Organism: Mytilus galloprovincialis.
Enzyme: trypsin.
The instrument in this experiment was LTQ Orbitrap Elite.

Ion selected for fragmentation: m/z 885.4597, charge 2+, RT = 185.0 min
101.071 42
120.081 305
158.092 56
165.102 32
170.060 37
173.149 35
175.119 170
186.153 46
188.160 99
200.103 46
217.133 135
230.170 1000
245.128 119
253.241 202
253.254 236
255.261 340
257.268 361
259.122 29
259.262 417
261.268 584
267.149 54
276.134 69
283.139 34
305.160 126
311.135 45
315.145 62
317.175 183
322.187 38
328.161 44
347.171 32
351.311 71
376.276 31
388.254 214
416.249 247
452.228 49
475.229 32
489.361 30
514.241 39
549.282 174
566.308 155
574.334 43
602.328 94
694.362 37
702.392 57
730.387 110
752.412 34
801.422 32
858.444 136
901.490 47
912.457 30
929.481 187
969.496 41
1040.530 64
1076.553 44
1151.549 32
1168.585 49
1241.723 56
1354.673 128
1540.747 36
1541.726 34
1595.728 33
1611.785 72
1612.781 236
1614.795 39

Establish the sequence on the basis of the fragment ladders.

With m/z 885.4597 and charge 2+, the precursor has a neutral mass of 1768.905 Da.

The y series goes from the C-terminus, and its starting value is water plus a proton (19.018):
y1 175.119: +156.101 = R
y2 322.187: +147.068 = F
y4 566.308: +244.121 = a gap that may be F + P, or L/I + M (this step gives no order)
y5 694.362: +128.054 = Q
y 969.496: +275.134 = a gap that may be F + Q (this step gives no order)
y 1040.530: +71.034 = A
y 1168.585: +128.055 = Q
y 1354.673: +186.088 = W
Beyond the last y ion, up to the whole peptide (MH+): 415.24 = W with the terminal +229.16

Start at 1.007 (a proton) and follow the b series from the N-terminus:
b1 416.249: +415.242 = W with the terminal +229.16
b2 602.328: +186.079 = W
b3 730.387: +128.059 = Q
b4 801.422: +71.035 = A
b5 858.444: +57.022 = G
b6 929.481: +71.037 = A
b7 1076.553: +147.072 = F

Putting the steps together: (+229.16)-WWQAGAFQ{244.121}FR. This is not a full sequence.

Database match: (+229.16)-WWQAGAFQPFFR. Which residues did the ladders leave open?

PF weighs 244.121, for the gap of 244.121.
Its calculated mass is 1768.904 Da, and the precursor gives 1768.905.

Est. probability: 99%
Assigned peaks:
101.071,Imm-Q
120.081,Imm-F
158.092,y1-17
175.119,y1
200.103,int AGA
230.170,intact tag
276.134,int GAF
305.160,y2-17
322.187,y2
328.161,int QAGA
347.171,int AFQ
388.254,a1
416.249,b1
452.228,y3-17
549.282,y4-17
566.308,y4
574.334,a2
602.328,b2
694.362,y5
702.392,a3
730.387,b3
801.422,b4
858.444,b5
901.490,a6
929.481,b6
969.496,y8
1040.530,y9
1076.553,b7
1168.585,y10
1354.673,y11